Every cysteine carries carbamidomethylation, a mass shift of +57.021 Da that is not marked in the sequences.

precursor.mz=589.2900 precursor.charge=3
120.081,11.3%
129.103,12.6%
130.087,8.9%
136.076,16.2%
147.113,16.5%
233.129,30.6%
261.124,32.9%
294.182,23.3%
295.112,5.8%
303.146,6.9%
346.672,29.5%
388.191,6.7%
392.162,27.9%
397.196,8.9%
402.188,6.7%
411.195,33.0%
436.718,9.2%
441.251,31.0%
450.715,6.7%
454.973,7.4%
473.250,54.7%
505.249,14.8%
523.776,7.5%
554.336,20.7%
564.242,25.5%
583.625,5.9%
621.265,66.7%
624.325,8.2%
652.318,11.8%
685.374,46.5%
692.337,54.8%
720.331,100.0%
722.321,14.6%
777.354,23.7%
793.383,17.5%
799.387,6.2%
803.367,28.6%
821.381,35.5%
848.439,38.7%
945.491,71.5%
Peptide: YREDGVTPYMIFFK (probable, 90%)
Chemical formula: C84H120N18O22S | Measured neutral mass: 1764.848 Da
Peak identities:
120.081,11.3% immonium F
129.103,12.6% y1-H2O
130.087,8.9% y1-NH3
136.076,16.2% immonium Y
147.113,16.5% y1
233.129,30.6% internal-PY-CO
261.124,32.9% internal-PY
294.182,23.3% y2
295.112,5.8% internal-YM
303.146,6.9% b2-NH3
346.672,29.5% none
388.191,6.7% none
392.162,27.9% internal-PYM
397.196,8.9% none
402.188,6.7% b7-H2O++
411.195,33.0% b7++
436.718,9.2% none
441.251,31.0% y3
450.715,6.7% b8-H2O++
454.973,7.4% none
473.250,54.7% y7++
505.249,14.8% internal-PYMI
523.776,7.5% y8++
554.336,20.7% y4
564.242,25.5% b4
583.625,5.9% none
621.265,66.7% b5
624.325,8.2% none
652.318,11.8% internal-PYMIF
685.374,46.5% y5
692.337,54.8% a6
720.331,100.0% b6
722.321,14.6% none
777.354,23.7% none
793.383,17.5% a7
799.387,6.2% internal-PYMIFF
803.367,28.6% b7-H2O
821.381,35.5% b7
848.439,38.7% y6
945.491,71.5% y7

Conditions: Sample origin: Homo sapiens. Spectra were acquired by HCD fragmentation.